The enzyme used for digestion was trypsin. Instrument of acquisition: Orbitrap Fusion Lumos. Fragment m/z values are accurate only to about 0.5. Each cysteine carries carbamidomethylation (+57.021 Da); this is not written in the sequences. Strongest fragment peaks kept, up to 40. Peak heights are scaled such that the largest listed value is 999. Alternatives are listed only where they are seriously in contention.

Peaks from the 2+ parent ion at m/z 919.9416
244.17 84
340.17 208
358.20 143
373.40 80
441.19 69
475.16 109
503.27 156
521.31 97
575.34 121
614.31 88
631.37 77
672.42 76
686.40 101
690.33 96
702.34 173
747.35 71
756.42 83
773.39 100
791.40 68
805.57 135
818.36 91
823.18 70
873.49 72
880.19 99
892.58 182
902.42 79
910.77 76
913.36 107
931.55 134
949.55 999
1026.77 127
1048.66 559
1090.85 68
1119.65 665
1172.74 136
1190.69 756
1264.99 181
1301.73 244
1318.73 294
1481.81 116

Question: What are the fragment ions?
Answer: y3 = 373.40; y5 = 575.34; y7 = 805.57; y8 = 892.58; y9 = 949.55; y9 2+ = 475.16; y10 = 1048.66; y11 = 1119.65; y12 = 1190.69; y13 = 1318.73; y14 = 1481.81; b2 = 244.17; b3 = 358.20; b4 = 521.31; b7 = 791.40; y6-H2O = 686.40; y9-H2O = 931.55; y12-H2O = 1172.74; y13-NH3 = 1301.73; b3-H2O = 340.17; b4-H2O = 503.27; b5-H2O = 631.37; b6-H2O = 702.34; b7-H2O = 773.39; b8-NH3 = 873.49

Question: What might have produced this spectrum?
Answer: ENNYQAAVGSTESDLIK (confidence 0.99)